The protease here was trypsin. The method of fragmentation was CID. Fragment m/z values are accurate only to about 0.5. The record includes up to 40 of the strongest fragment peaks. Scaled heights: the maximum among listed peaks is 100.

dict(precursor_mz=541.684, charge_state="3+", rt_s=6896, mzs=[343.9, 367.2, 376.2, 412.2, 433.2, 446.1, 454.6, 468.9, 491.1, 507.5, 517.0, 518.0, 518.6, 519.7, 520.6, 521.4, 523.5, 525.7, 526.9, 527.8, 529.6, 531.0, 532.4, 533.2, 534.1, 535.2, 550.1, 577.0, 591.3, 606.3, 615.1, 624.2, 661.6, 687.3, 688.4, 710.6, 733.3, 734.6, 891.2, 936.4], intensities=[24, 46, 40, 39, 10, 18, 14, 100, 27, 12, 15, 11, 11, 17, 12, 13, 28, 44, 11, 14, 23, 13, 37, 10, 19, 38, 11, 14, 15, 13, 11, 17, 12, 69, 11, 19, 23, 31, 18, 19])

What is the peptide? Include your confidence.
1. [TMT6plex]-RNPLLLPVDK[TMT6plex] - very high, 99%

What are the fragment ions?
376.2 → y1
412.2 → b5++
468.9 → b6++
491.1 → y2
624.2 → b9++
687.3 → y4
688.4 → y4 isotope
936.4 → b6